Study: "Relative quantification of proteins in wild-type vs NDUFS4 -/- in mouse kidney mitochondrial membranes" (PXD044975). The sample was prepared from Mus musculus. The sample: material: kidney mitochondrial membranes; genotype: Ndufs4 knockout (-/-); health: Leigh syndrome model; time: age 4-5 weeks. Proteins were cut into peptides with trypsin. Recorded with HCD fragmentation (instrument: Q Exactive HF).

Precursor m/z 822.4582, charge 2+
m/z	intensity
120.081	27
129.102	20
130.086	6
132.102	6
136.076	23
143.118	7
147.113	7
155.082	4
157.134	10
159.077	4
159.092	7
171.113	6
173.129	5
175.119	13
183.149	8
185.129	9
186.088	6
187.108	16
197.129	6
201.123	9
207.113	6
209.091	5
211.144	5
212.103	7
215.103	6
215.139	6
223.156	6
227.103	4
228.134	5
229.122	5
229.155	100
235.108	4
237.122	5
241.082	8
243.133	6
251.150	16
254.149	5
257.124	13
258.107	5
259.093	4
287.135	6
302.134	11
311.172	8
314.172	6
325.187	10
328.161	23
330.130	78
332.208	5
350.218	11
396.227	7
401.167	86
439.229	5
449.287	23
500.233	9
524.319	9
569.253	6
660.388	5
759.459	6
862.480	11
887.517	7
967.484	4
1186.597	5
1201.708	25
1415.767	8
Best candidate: HLVVPNVQTGQLEPL
How sure: almost certain
Precursor mass error: -1.5 ppm | Backbone bonds with an ion: 8 of 14 | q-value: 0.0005 | Organism: Mus musculus | Peptide ends: one end was not made by the enzyme | Residues whose order the peaks leave open: H1-L2, P5-N6, T9-E13
Explained peaks:
132.102 y1
229.155 y2
251.150 b2
350.218 b3
449.287 b4
660.388 b6
759.459 b7
887.517 b8
1415.767 b13
211.144 y2-H2O
332.208 b3-H2O
223.156 a2
287.135 internal QTG
311.172 internal VPN
439.229 internal PNVQ